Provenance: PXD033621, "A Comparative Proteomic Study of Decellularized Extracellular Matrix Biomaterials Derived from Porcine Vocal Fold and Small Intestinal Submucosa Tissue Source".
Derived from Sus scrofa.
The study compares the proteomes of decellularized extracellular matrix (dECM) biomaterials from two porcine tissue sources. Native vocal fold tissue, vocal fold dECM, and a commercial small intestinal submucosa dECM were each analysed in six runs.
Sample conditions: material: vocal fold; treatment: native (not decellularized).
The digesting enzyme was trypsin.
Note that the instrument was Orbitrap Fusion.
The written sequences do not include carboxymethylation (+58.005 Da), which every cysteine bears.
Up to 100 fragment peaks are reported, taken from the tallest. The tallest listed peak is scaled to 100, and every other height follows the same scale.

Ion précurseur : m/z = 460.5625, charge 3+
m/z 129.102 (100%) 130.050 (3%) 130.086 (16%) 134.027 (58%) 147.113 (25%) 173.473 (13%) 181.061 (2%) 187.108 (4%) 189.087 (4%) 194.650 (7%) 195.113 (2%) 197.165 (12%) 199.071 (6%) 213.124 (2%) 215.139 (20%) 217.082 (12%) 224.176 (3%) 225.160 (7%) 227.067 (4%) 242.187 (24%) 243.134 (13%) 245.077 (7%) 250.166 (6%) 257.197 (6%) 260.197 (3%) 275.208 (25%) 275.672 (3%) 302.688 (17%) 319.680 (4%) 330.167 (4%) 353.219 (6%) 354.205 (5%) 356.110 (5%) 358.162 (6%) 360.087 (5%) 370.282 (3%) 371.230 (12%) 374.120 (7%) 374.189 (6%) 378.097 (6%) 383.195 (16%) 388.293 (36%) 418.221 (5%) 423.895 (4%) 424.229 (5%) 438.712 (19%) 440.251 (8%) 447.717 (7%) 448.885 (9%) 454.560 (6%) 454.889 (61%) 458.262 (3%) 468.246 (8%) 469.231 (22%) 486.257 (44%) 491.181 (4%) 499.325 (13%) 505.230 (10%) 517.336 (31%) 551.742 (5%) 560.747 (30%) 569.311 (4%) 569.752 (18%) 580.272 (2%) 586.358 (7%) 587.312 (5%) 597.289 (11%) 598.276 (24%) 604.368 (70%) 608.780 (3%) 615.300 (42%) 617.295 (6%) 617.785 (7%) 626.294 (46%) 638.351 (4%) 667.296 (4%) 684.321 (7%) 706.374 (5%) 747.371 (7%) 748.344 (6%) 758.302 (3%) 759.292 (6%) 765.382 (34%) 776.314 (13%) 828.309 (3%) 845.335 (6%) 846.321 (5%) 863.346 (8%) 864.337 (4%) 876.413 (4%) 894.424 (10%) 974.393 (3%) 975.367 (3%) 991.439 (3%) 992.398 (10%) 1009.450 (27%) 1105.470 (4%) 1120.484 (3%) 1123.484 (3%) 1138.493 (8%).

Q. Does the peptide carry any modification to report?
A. The answer is no.

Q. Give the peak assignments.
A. y1 = 147.113, y2 = 275.208, y3 = 388.293, y3++ = 194.650, y4 = 517.336, y5 = 604.368, y5++ = 302.688, y6 = 765.382, y6++ = 383.195, y7 = 894.424, y7++ = 447.717, y8 = 1009.450, y8++ = 505.230, y9 = 1138.493, y9++ = 569.752, y10++ = 626.294, b2 = 242.187, b3 = 371.230, b4 = 486.257, b5 = 615.300, b6 = 776.314, b7 = 863.346, b8 = 992.398, b9 = 1105.470, y1-H2O = 129.102, y1-NH3 = 130.086, y2-H2O = 257.197, y3-H2O = 370.282, y4-H2O = 499.325, y4-H2O++ = 250.166, y5-H2O = 586.358, y6-H2O = 747.371, y6-H2O++ = 374.189, y7-H2O = 876.413, y7-H2O++ = 438.712, y8-H2O = 991.439, y9-H2O = 1120.484, y9-H2O++ = 560.747, y10-NH3++ = 617.785, b2-H2O = 224.176, b2-NH3 = 225.160, b3-H2O = 353.219, b3-NH3 = 354.205, b4-H2O = 468.246, b4-NH3 = 469.231, b5-H2O = 597.289, b5-NH3 = 598.276, b6-H2O = 758.302, b6-NH3 = 759.292, b7-H2O = 845.335, b7-NH3 = 846.321, b8-NH3 = 975.367, b10-NH3++ = 608.780, a4 = 458.262, parent-H2O+++ = 454.560, parent-NH3+++ = 454.889, int SE-CO = 189.087, int SE-H2O = 199.071, int LE-CO = 215.139, int SE = 217.082, int ED-H2O = 227.067, int LE = 243.134, int ED = 245.077, int SEL = 330.167, int EDE-H2O = 356.110, int LED = 358.162, int ECS-H2O = 360.087, int EDE = 374.120, int ECS = 378.097, int CSEL = 491.181

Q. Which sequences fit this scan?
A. KLEDECSELKK
Estimated confidence: 99%
Competing matches: nothing close

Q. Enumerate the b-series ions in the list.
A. b2, b3, b4, b5, b6, b7, b8 and b9.

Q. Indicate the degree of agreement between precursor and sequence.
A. +0.5 ppm, based on a calculated m/z of 460.5623.

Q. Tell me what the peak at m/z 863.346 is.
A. m/z 863.346 is due to b7, that is, the first 7 residues (KLEDECS), charge 1+.

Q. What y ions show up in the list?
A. y1, y2, y3, y4, y5, y6, y7, y8, y9 and y10.